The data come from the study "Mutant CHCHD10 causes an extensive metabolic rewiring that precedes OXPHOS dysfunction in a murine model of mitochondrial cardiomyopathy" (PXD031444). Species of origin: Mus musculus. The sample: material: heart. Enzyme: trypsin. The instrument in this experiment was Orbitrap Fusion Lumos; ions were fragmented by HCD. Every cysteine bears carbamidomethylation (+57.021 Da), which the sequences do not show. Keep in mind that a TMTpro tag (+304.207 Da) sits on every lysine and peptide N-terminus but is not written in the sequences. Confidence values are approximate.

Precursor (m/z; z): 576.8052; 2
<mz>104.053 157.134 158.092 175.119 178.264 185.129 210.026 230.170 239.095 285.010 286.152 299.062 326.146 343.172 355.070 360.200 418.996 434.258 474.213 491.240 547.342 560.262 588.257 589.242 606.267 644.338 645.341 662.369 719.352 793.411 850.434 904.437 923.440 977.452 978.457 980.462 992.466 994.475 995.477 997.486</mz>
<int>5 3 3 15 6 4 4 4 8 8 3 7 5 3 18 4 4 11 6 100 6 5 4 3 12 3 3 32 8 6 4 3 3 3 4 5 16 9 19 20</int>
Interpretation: ELN[Deamidated]MGQR [very high, 99%]
Modifications: deamidation on N3
Elemental formula: C41[13C]7H82N12[15N]2O16S
Monoisotopic mass: 1151.5929 Da
Bonds covered: 6 of 6
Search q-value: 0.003
Protein: Medium-chain specific acyl-CoA dehydrogenase, mitochondrial (Acadm, P45952)
Protein positions: 237-243
Order not fixed by the main ion series: none
Interpreted peaks: {"104.05": "immonium M", "158.09": "y1-NH3+", "175.12": "y1+", "286.15": "y2-NH3+", "343.17": "y3-NH3+", "360.20": "y3+", "434.26": "b1+", "474.21": "y4-NH3+", "491.24": "y4+", "547.34": "b2+", "589.24": "y5-NH3+", "606.27": "y5+", "645.34": "b3-NH3+", "662.37": "b3+", "719.35": "y6+", "793.41": "b4+", "850.43": "b5+"}